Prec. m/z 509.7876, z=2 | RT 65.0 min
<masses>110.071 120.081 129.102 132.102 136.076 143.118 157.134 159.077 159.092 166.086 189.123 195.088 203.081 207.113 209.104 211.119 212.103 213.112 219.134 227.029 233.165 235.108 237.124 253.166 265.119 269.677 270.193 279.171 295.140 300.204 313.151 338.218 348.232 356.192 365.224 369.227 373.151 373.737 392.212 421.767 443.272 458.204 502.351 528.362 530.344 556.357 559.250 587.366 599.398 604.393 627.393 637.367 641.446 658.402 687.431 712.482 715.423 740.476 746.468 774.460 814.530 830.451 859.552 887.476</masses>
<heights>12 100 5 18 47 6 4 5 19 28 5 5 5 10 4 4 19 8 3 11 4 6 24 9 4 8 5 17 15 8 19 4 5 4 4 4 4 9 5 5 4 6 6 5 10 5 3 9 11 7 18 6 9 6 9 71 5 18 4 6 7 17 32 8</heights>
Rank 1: LRLFGQDGL - 99%
PTMs: none
Formula: C46H75N13O13
Monoisotopic mass: 1017.5607 Da
Error: -0.1 ppm
Cleavages seen: 6 of 8
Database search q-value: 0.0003
Source protein: Rhombotin-2 (LMO2, P25791)
Species: Homo sapiens
Order not shown by the fragments: L1-R2, L3-F4
Identified fragments:
132.102  y(1)
189.123  y(2)
270.193  b(2)
530.344  b(4)
587.366  b(5)
715.423  b(6)
830.451  b(7)
887.476  b(8)
253.166  b(2)-17
502.351  a(4)
687.431  a(6)
120.081  F immonium

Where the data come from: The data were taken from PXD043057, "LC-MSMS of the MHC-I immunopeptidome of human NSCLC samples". The sample analysed here came from Homo sapiens. Proteogenomic study of the MHC class I immunopeptidome of primary non-small cell lung cancer tumors, using sample-specific RNA-seq databases to identify MHC I-associated peptides and classify them as mutated or unmutated tumor antigens. All runs are tumor samples from individual patients, some injected twice, with no treatment or control groups. Which protease was used? None; the peptides were measured undigested. Instrument of acquisition: orbitrap.